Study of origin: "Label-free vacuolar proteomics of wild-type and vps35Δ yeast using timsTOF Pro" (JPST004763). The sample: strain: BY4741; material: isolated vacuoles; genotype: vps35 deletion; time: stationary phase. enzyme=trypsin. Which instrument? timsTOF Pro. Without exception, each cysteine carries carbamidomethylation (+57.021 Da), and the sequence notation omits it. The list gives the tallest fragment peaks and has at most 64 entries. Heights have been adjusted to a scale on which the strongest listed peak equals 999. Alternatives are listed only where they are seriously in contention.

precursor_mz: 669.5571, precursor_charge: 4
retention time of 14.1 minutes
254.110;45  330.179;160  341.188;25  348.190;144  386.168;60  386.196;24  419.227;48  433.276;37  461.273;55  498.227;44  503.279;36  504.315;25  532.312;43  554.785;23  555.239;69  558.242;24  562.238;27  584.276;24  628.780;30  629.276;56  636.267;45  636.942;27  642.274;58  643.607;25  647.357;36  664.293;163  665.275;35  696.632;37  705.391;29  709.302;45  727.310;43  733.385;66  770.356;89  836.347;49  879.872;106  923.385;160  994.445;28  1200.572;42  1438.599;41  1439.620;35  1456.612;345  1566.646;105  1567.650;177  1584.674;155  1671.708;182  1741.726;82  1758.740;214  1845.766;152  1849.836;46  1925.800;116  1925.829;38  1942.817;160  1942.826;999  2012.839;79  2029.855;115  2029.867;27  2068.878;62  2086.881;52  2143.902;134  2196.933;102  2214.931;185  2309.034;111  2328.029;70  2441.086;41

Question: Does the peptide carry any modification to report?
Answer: None to report.

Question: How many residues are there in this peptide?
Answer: 26 residues in total.

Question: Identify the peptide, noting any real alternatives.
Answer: FSIIAGGSPSSSQEAFDSHGNTEHGR (99%)

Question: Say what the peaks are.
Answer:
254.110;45[?]  330.179;160[b3-18]  341.188;25[?]  348.190;144[b3]  386.168;60[?]  386.196;24[?]  419.227;48[?]  433.276;37[?]  461.273;55[b4]  498.227;44[?]  503.279;36[?]  504.315;25[a5]  532.312;43[b5]  554.785;23[?]  555.239;69[y10^2]  558.242;24[?]  562.238;27[?]  584.276;24[?]  628.780;30[y11^2]  629.276;56[?]  636.267;45[?]  636.942;27[?]  642.274;58[?]  643.607;25[?]  647.357;36[?]  664.293;163[y12^2]  665.275;35[?]  696.632;37[?]  705.391;29[a8]  709.302;45[?]  727.310;43[?]  733.385;66[b8]  770.356;89[y7]  836.347;49[y15^2]  879.872;106[y16^2]  923.385;160[y17^2]  994.445;28[y9]  1200.572;42[?]  1438.599;41[y13-18]  1439.620;35[?]  1456.612;345[y13]  1566.646;105[y14-18]  1567.650;177[y14-17]  1584.674;155[y14]  1671.708;182[y15]  1741.726;82[y16-17]  1758.740;214[y16]  1845.766;152[y17]  1849.836;46[?]  1925.800;116[y18-17]  1925.829;38[?]  1942.817;160[?]  1942.826;999[y18]  2012.839;79[y19-17]  2029.855;115[y19]  2029.867;27[?]  2068.878;62[y20-18]  2086.881;52[y20]  2143.902;134[y21]  2196.933;102[y22-18]  2214.931;185[y22]  2309.034;111[?]  2328.029;70[y23]  2441.086;41[y24]

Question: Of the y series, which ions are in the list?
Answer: y7, y9, y10, y11, y12, y13, y14, y15, y16, y17, y18, y19, y20, y21, y22, y23 and y24.

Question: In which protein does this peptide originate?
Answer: Vacuolar zinc transporter ZRC1 (ZRC1, P20107), residues 386 to 411.

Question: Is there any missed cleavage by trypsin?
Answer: No missed cleavages.

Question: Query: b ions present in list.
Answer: b3, b4, b5 and b8.